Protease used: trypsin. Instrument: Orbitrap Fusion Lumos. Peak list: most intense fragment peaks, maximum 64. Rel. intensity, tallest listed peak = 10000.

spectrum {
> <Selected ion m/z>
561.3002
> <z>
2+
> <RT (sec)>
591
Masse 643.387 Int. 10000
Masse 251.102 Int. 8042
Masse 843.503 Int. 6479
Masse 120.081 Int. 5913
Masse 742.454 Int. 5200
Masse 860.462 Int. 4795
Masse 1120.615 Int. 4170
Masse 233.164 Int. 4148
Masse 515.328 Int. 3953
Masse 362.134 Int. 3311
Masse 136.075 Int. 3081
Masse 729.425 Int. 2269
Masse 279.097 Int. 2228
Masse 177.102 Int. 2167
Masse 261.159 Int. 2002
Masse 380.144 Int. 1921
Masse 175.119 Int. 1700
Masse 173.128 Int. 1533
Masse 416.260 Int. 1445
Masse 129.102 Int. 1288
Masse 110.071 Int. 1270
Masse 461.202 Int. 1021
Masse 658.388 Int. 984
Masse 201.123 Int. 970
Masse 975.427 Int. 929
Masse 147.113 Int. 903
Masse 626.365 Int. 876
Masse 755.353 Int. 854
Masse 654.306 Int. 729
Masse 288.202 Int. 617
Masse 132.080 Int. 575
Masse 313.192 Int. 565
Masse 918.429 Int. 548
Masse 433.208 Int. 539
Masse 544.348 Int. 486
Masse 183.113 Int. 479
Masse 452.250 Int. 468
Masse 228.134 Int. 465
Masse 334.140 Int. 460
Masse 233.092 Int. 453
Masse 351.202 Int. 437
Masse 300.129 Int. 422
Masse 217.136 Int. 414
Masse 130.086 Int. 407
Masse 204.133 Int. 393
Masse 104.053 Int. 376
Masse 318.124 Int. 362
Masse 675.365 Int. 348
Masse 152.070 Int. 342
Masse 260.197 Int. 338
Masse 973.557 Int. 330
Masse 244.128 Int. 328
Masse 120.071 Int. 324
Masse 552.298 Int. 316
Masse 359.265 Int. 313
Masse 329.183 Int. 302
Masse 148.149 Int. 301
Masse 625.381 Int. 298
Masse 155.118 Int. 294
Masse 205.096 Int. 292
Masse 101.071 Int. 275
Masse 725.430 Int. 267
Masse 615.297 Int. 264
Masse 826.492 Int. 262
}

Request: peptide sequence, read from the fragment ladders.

The neutral mass is 1120.586 Da for the 2+ precursor at m/z 561.3002.

y series (read from the C-terminus; start 19.018, water plus a proton):
y1 175.119: +156.101 = R
y2 288.202: +113.083 = L/I
y3 416.260: +128.058 = Q
y4 515.328: +99.068 = V
y5 643.387: +128.059 = Q
y6 742.454: +99.067 = V
y7 843.503: +101.049 = T
From: last y ion; to: whole peptide (MH+); difference: 278.09 = a gap that could be D + Y, or F + M, or M + M(+15.99)

b ions: N-terminus first, starting mass one proton (1.007):
b2 279.097: +278.090 = a gap that could be D + Y, or F + M, or M + M(+15.99)
b3 380.144: +101.047 = T

What the steps support is (278.090 Da)TVQVQLR; they leave the rest open. I and L are not distinguished.

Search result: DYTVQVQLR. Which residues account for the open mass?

278.090: DY, 278.090 by calculation
The peptide's calculated mass is 1120.588 Da.

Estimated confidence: confident
Peak assignments: y_5 at 643.39; a_2 at 251.10; y_7 at 843.50; y_6 at 742.45; y_4 at 515.33; b_3-H2O at 362.13; imm Y at 136.08; b_2 at 279.10; b_3 at 380.14; y_1 at 175.12; internal TV-CO at 173.13; y_3 at 416.26; b_4-H2O at 461.20; internal TV at 201.12; y_5-NH3 at 626.37; y_2 at 288.20; internal TV-H2O at 183.11; internal VQ at 228.13; parent-H2O(2+) at 552.30; internal TVQ at 329.18; imm Q at 101.07; y_6-NH3 at 725.43